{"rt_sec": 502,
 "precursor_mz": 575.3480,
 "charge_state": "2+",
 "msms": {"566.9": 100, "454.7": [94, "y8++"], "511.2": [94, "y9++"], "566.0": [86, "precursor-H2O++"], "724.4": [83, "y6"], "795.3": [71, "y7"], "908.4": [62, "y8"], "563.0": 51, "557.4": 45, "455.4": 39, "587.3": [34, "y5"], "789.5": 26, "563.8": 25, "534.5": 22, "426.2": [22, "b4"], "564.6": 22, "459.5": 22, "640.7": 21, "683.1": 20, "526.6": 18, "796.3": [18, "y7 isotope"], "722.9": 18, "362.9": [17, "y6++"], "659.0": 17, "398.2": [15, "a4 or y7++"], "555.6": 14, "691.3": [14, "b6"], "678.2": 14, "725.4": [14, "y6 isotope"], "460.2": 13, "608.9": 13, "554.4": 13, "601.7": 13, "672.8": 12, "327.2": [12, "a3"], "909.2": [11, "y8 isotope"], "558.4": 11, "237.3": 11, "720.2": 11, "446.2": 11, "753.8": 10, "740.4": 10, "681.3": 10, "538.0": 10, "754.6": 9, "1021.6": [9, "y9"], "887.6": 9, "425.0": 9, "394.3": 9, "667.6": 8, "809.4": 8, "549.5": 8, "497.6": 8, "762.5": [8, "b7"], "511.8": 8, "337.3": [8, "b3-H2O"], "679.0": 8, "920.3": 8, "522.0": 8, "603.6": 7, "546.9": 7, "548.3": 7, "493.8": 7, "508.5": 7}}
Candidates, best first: {"KILAHQANVR": 0.99}
Modifications: none
Backbone bonds with an ion: 7 of 9
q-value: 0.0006
Protein match: Beta-ketoacyl-[acyl-carrier-protein] synthase III (fabH, A0A2T5IKG6)
Residues: 247-256
Organism: Trichococcus patagoniensis
Residues the ladder does not order: N8-R10

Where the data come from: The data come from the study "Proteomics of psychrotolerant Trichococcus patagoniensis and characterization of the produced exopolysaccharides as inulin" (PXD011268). The sample was taken from Trichococcus patagoniensis. Recorded for this sample: strain: DSM 18806T; material: cells; treatment: growth at 0 °C; extract: French press lysate, in-gel tryptic digest; fraction: gel slice c. The enzyme used for digestion was trypsin. Tandem mass spectra were obtained on LTQ Orbitrap by means of CID fragmentation. Expect fragment mass errors of up to 0.5 m/z.